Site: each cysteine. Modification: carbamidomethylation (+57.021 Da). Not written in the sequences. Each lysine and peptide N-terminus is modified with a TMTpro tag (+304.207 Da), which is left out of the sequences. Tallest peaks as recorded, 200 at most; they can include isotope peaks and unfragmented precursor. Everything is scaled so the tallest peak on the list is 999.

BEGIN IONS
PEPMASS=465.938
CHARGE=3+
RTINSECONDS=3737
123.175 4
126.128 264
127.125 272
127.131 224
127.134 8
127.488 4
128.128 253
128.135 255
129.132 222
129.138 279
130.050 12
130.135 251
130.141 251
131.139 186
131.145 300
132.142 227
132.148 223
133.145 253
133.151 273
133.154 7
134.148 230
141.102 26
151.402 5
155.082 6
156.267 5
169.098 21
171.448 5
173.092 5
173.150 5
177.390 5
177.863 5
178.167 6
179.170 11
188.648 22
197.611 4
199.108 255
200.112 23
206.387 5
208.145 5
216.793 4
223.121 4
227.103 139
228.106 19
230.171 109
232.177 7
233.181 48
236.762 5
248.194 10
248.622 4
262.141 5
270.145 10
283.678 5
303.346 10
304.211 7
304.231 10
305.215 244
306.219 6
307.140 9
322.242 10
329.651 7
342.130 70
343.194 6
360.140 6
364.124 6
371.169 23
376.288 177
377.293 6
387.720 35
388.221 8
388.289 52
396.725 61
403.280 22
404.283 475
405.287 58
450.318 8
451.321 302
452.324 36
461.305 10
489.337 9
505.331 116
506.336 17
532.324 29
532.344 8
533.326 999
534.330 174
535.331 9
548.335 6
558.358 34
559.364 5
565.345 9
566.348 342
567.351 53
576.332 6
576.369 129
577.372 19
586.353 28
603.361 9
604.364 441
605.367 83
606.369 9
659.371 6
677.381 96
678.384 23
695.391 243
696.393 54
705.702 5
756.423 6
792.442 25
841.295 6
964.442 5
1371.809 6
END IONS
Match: VEAPEDK
Match probability: 99%
Other possibilities: none close
Explained intensity: 93%
Bonds covered: 6 of 6
Protein: Heat shock 70 kDa protein 4L (Hspa4l, F7F2F3)
Protein positions: 972-978
Measured neutral mass: 1394.792 Da
Explained peaks:
b2	533.33
b1	404.28
b3	604.36
y2	566.35
y1	451.32
reporter	131.15
reporter	129.14
reporter	133.15
reporter	127.13
reporter	126.13
reporter	128.14
internal PE-CO	199.11
reporter	133.15
reporter	128.13
reporter	130.14
reporter	130.14
whole tag	305.22
y3	695.39
reporter	134.15
reporter	132.14
reporter	127.13
reporter	132.15
reporter	129.13
reporter	131.14
a1	376.29
b2 13C	534.33
internal PE	227.10
a3	576.37
a2	505.33
y3-H2O	677.38
b3 13C	605.37
internal PED	342.13
y4++	396.73
b1 13C	405.29
y3 13C	696.39
y2 13C	567.35
y1 13C	452.32
y4-H2O++	387.72
b3-H2O	586.35
internal AP-CO	141.10
y4	792.44
internal PE-CO 13C	200.11
y3-H2O 13C	678.38
internal AP	169.10
a3 13C	577.37
internal PE 13C	228.11
a2 13C	506.34
b2 13C2	535.33
b3 13C2	606.37
y4-H2O++ 13C	388.22
reporter	127.13
reporter	133.15
whole tag 13C	306.22
y2-H2O	548.34
a1 13C	377.29
y2++	283.68

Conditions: Sample from Rattus norvegicus. Sample details: material: whole brain. The peptides come from proteins digested with trypsin. The instrument in this experiment was Orbitrap Fusion; ions were fragmented by HCD.